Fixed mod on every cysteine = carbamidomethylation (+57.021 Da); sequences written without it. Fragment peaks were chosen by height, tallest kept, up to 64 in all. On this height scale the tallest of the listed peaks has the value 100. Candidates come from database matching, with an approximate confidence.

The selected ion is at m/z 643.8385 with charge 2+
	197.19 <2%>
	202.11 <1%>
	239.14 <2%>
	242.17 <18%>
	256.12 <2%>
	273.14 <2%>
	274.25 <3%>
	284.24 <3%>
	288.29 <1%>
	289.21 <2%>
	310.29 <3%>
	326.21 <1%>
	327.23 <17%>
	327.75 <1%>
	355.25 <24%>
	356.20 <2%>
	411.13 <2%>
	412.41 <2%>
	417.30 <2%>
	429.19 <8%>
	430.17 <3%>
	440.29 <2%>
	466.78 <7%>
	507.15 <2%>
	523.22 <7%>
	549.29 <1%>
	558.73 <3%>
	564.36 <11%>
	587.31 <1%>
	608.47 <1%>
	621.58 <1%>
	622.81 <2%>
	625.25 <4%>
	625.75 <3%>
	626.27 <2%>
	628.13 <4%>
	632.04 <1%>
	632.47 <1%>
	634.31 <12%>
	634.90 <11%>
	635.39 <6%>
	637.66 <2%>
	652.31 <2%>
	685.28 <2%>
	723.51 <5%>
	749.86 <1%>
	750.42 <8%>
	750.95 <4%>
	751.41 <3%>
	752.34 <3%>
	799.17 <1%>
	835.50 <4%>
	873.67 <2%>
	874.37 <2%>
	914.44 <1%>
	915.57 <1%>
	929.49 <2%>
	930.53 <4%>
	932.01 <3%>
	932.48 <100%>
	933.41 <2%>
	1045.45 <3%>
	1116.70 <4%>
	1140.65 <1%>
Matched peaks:
507.15 → y(4)
564.36 → y(5) +G
835.50 → y(8) +SLA
932.48 → y(9) +P
466.78 → y(9)^2
1045.45 → y(10) +L
523.22 → y(10)^2
1116.70 → y(11) +A
242.17 → b(3) +VAA
355.25 → b(4) +L
723.51 → b(8)
634.31 → b(7)-18
327.23 → a(4)
634.90 → parent-18^2
356.20 → b(4)+i
933.41 → y(9)+i
Proposed sequence: VAALPSLAGCEAK
Reliability: almost certain, 99%
PTMs: only the fixed ones
Elemental formula: C55H95N15O18S
Precursor error: -5.9 ppm
Explained intensity: 67%
Backbone bonds with an ion: 6 of 12
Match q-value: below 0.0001
Source protein: ribose-5-phosphate isomerase (AB1Y20_023085, A0AB34JFN7)
Protein's organism: Prymnesium parvum
Neutral mass: 1285.662 Da
Residues whose order the peaks leave open: V1-A2, S6-A8, C10-K13

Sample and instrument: Species of origin: Prymnesium parvum. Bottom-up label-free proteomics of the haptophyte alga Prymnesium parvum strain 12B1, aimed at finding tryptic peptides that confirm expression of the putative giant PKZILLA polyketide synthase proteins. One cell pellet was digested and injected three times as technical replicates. Experimental condition: strain: 12B1; material: lyophilized cell pellet; extract: tryptic peptides (urea/SDS lysate). Digestion: trypsin. The mass spectrometer used was Orbitrap Fusion, with CID as the fragmentation method. Expect fragment mass errors of up to 0.5 m/z.